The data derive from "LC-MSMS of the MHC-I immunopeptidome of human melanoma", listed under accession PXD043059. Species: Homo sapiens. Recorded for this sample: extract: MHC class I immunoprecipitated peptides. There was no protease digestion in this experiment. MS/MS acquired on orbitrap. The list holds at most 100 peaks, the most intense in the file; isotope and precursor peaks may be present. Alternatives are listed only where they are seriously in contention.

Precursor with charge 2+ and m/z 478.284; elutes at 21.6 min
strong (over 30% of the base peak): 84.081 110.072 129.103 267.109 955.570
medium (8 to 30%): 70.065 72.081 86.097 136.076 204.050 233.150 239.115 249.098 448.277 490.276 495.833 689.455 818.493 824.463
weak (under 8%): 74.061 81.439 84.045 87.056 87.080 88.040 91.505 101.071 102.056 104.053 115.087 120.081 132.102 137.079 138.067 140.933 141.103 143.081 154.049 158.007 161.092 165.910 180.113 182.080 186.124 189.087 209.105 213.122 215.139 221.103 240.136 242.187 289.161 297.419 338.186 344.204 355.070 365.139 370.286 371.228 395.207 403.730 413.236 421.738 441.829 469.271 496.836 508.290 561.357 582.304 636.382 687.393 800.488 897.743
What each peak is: 74.06: T immonium; 84.05: E-H2O immonium; 84.08: K-NH3 immonium; 86.10: L/I immonium; 102.06: E immonium; 110.07: H immonium; 132.10: y1; 161.09: internal ST-CO; 189.09: internal ST; 215.14: y2-H2O; 233.15: y2; 239.12: a2; 242.19: internal KI; 249.10: b2-H2O; 267.11: b2; 371.23: internal EKI; 395.21: b3; 403.73: b7-H2O 2+; 448.28: y4; 490.28: b4-H2O; 508.29: b4; 561.36: y5; 636.38: b5; 689.46: y6; 800.49: y7-H2O; 818.49: y7; 824.46: b7
Best match: HEKIKSTL [secure, 99%]
Formula: C42H74N12O13
Source protein: SMC5-SMC6 complex localization factor protein 1 (SLF1, Q9BQI6)
Position in protein: 328-335
Neutral mass: 954.553 Da